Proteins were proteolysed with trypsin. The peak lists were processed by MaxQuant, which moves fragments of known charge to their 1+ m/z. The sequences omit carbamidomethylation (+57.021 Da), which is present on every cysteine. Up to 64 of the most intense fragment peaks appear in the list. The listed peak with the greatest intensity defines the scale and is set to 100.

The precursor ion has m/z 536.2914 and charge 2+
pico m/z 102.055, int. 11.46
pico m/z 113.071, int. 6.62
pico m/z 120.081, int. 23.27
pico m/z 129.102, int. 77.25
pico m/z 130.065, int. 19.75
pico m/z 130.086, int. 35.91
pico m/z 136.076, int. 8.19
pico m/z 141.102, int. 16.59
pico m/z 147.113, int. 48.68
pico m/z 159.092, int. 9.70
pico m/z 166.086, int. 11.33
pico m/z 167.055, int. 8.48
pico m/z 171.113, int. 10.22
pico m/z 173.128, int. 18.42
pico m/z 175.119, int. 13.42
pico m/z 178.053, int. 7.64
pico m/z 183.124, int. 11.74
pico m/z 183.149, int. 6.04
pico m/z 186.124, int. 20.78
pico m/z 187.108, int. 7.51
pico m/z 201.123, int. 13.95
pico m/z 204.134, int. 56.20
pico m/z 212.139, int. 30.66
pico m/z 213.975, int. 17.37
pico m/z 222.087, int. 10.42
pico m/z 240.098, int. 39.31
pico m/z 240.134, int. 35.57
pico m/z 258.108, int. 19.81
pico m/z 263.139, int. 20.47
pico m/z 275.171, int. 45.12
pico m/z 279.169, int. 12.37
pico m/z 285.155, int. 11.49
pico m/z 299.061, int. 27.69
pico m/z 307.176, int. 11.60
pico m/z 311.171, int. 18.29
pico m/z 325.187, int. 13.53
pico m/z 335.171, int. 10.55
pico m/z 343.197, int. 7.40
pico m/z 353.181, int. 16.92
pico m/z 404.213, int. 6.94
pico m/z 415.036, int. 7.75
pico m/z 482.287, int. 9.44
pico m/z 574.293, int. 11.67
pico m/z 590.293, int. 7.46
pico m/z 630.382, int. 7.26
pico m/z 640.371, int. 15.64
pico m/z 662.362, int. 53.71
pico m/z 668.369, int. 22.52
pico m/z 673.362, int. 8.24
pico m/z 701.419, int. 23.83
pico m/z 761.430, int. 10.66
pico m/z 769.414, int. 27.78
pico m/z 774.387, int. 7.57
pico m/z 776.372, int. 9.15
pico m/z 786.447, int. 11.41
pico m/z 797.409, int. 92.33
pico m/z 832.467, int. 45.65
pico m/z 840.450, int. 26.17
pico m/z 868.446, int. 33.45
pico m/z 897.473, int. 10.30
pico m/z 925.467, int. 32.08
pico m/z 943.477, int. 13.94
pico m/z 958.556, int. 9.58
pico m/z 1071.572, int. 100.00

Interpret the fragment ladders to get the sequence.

The precursor appears at m/z 536.2914 with charge 2+; its neutral mass is 1070.568 Da.

The y ladder begins at 19.018 (water plus a proton) and is read from the C-terminus:
y1 147.113: +128.095 = K
y2 204.134: +57.021 = G
y3 275.171: +71.037 = A
y4 404.213: +129.042 = E
y5 590.293: +186.080 = W
y6 776.372: +186.079 = W
From the last y ion up to MH+: 295.20 = an unresolved gap

b series, N-terminal end first, starting from the mass of a proton (1.007):
b1 183.124: +182.117 = R with the terminal +26.02
b3 482.287: +299.163 = maybe L/I + W; order not shown
b4 668.369: +186.082 = W
b5 797.409: +129.040 = E
b6 868.446: +71.037 = A
b7 925.467: +57.021 = G
From the last b ion up to MH+ less water: 128.10 = K

From b 183.124, y 776.372 and the neutral mass: 113.09 = L/I

The peptide assignment is (+26)-RIWWEAGK, for which the calculated mass is 1070.566 Da. Note that the steps do not separate L from I.

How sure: 0.85
Peak annotations: 102.055 = immonium E, 129.102 = y1-H2O, 130.086 = y1-NH3, 147.113 = y1, 159.092 = immonium W, 183.124 = b1, 186.124 = y2-H2O, 187.108 = y2-NH3, 204.134 = y2, 240.098 = internal-EAG-H2O, 258.108 = internal-EAG, 275.171 = y3, 404.213 = y4, 482.287 = b3, 590.293 = y5, 640.371 = a4, 668.369 = b4, 769.414 = a5, 776.372 = y6, 797.409 = b5, 840.450 = a6, 868.446 = b6, 897.473 = a7, 925.467 = b7, 1071.572 = parent